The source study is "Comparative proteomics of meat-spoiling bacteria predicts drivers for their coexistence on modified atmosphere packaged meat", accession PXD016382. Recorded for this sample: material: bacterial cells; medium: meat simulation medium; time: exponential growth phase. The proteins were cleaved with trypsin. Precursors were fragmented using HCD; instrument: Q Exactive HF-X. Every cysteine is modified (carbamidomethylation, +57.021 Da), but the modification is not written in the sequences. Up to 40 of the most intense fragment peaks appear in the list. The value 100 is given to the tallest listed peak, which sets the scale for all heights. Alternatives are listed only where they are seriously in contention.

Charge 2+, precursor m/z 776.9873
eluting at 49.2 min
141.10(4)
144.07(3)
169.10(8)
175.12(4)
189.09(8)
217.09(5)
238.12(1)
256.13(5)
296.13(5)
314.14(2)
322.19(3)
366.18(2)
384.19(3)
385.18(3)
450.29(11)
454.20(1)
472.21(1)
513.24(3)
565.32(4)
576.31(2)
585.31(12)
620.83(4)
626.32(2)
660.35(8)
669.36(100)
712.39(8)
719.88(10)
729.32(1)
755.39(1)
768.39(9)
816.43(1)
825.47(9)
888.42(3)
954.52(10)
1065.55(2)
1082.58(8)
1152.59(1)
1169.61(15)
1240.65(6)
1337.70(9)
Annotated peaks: 175.12 y1, 816.43 y8
ID: IVLGLLKPASGEVTR (confidence 60%)